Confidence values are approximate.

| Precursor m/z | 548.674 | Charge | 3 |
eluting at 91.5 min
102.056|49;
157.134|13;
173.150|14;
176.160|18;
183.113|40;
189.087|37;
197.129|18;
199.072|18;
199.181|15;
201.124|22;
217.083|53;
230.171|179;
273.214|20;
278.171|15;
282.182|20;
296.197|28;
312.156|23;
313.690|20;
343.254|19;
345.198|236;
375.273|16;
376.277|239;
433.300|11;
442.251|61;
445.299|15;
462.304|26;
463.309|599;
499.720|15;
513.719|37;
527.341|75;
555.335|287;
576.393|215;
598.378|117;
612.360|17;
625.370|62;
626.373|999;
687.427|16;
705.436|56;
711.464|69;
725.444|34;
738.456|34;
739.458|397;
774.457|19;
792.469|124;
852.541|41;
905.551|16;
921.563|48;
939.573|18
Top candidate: [TMT6plex]-DPLAILSEISK[TMT6plex] 0.99
Mods: a TMT 6/10/11-plex tag on the N-terminus and a TMT 6/10/11-plex tag on K11
Chemical formula: C69[13C]8H132N14[15N]2O22
Matched intensity: 90%
Bonds covered: 10 of 10
Marked peaks: b4 at 626.373 | y2 at 463.309 | b5 at 739.458 | b3 at 555.335 | y1 at 376.277 | b1 at 345.198 | y3 at 576.393 | whole tag at 230.171 | y5 at 792.469 | a4 at 598.378 | a3 at 527.341 | a5 at 711.464 | b2 at 442.251 | y4 at 705.436 | SE internal at 217.083 | imm(E) at 102.056 | b7-H2O at 921.563 | b6 at 852.541 | LS-H2O internal at 183.113 | SE-CO internal at 189.087 | LS internal at 201.124 | PLA internal at 282.182 | y5-H2O at 774.457 | b7 at 939.573 | SE-H2O internal at 199.072 | y6 at 905.551 | y4-H2O at 687.427 | y2-H2O at 445.299

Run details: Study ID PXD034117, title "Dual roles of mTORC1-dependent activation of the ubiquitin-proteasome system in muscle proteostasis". Sample source (organism): Mus musculus. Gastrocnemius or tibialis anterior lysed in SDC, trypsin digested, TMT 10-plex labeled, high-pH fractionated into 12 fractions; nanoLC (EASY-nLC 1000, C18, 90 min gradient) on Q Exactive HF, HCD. The sample: material: skeletal muscle. Protease used: trypsin. Spectrometer: Q Exactive HF.